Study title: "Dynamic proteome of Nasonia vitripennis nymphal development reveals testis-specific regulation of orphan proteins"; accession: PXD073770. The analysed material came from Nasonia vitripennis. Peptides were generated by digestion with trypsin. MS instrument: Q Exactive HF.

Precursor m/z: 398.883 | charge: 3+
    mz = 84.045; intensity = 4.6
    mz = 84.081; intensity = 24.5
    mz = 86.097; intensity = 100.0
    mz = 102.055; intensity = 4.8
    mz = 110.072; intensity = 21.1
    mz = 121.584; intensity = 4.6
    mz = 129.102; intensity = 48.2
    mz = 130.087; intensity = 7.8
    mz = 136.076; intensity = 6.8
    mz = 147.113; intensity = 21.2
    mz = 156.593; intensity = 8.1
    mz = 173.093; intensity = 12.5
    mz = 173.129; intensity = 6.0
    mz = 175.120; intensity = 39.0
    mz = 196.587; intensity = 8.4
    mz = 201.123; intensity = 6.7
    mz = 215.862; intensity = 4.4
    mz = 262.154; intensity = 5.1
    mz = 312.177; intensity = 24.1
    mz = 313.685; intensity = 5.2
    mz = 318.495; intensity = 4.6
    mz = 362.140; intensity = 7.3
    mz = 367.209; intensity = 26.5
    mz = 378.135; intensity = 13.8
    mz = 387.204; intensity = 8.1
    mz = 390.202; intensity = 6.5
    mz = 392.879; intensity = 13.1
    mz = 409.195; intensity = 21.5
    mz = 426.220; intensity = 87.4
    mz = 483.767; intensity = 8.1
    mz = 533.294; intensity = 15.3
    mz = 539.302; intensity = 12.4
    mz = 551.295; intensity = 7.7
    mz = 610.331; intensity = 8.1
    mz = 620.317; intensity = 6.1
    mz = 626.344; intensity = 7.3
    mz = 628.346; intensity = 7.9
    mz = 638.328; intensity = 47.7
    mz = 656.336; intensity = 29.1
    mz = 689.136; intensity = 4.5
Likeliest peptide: EVRPSSINHR
Estimated probability: 0.99
Bonds covered: 7 of 9; Stretches of unproven order: R3-S5
Annotated peaks:
    mz = 84.045; intensity = 4.6; annotation = immonium E-H2O
    mz = 84.081; intensity = 24.5; annotation = n/a
    mz = 86.097; intensity = 100.0; annotation = immonium L/I
    mz = 102.055; intensity = 4.8; annotation = a1
    mz = 110.072; intensity = 21.1; annotation = immonium H
    mz = 121.584; intensity = 4.6; annotation = n/a
    mz = 129.102; intensity = 48.2; annotation = n/a
    mz = 130.087; intensity = 7.8; annotation = n/a
    mz = 136.076; intensity = 6.8; annotation = n/a
    mz = 147.113; intensity = 21.2; annotation = n/a
    mz = 156.593; intensity = 8.1; annotation = y2²⁺
    mz = 173.093; intensity = 12.5; annotation = n/a
    mz = 173.129; intensity = 6.0; annotation = n/a
    mz = 175.120; intensity = 39.0; annotation = y1
    mz = 196.587; intensity = 8.4; annotation = n/a
    mz = 201.123; intensity = 6.7; annotation = a2
    mz = 215.862; intensity = 4.4; annotation = n/a
    mz = 262.154; intensity = 5.1; annotation = n/a
    mz = 312.177; intensity = 24.1; annotation = y2
    mz = 313.685; intensity = 5.2; annotation = n/a
    mz = 318.495; intensity = 4.6; annotation = n/a
    mz = 362.140; intensity = 7.3; annotation = n/a
    mz = 367.209; intensity = 26.5; annotation = b3-H2O
    mz = 378.135; intensity = 13.8; annotation = n/a
    mz = 387.204; intensity = 8.1; annotation = n/a
    mz = 390.202; intensity = 6.5; annotation = n/a
    mz = 392.879; intensity = 13.1; annotation = p-H2O³⁺
    mz = 409.195; intensity = 21.5; annotation = y3-NH3
    mz = 426.220; intensity = 87.4; annotation = y3
    mz = 483.767; intensity = 8.1; annotation = y8²⁺
    mz = 533.294; intensity = 15.3; annotation = y9²⁺
    mz = 539.302; intensity = 12.4; annotation = y4
    mz = 551.295; intensity = 7.7; annotation = b5-H2O
    mz = 610.331; intensity = 8.1; annotation = n/a
    mz = 620.317; intensity = 6.1; annotation = n/a
    mz = 626.344; intensity = 7.3; annotation = y5
    mz = 628.346; intensity = 7.9; annotation = a6
    mz = 638.328; intensity = 47.7; annotation = b6-H2O
    mz = 656.336; intensity = 29.1; annotation = b6
    mz = 689.136; intensity = 4.5; annotation = n/a